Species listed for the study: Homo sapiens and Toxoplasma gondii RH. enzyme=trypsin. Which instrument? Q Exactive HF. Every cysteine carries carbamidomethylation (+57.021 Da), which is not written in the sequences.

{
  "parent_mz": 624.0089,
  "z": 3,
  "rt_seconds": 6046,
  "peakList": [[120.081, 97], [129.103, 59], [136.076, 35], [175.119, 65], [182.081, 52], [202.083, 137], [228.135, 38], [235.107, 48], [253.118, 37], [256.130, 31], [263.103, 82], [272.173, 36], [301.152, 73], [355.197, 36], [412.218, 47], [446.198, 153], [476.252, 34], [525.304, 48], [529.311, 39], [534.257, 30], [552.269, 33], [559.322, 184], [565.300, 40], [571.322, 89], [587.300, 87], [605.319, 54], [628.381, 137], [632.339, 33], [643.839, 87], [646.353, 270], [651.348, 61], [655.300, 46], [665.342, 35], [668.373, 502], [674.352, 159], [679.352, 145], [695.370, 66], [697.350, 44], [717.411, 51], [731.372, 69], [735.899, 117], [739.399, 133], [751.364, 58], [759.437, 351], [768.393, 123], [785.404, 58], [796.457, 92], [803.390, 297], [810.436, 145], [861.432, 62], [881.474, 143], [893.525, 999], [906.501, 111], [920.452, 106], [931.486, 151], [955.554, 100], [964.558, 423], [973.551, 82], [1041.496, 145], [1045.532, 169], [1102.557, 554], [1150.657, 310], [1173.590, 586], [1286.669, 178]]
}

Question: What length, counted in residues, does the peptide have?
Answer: The peptide is 18 residues long.

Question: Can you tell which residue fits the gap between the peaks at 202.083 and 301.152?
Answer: The spacing comes out at 99.069. That corresponds to valine (V), residue mass 99.068.

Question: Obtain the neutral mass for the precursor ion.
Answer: The calculation (m/z − 1.00728) × 3 returns 1869.005 Da.

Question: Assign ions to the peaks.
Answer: [(1173.590, "y11"), (1102.557, "y10"), (803.390, "y7"), (559.322, "y5"), (1286.669, "y12"), (1045.532, "y9"), (674.352, "y6"), (931.486, "y8"), (679.352, "y13 2+"), (202.083, "b2"), (739.399, "b15-H2O 2+"), (735.899, "y14 2+"), (587.300, "y11 2+"), (643.839, "y12 2+"), (301.152, "b3"), (175.119, "y1"), (525.304, "b11-H2O 2+")]

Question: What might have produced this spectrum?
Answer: {"SNVVIALAGNKEDLAAER": 0.99}

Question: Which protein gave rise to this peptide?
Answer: Rab 5 (BN1205_109320, B9QP57, Toxoplasma gondii), residues 149 to 166.

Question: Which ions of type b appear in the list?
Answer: b2 and b3.

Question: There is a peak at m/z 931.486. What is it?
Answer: Peak m/z 931.486 -> y8: the last 8 residues (KEDLAAER), charge 1+.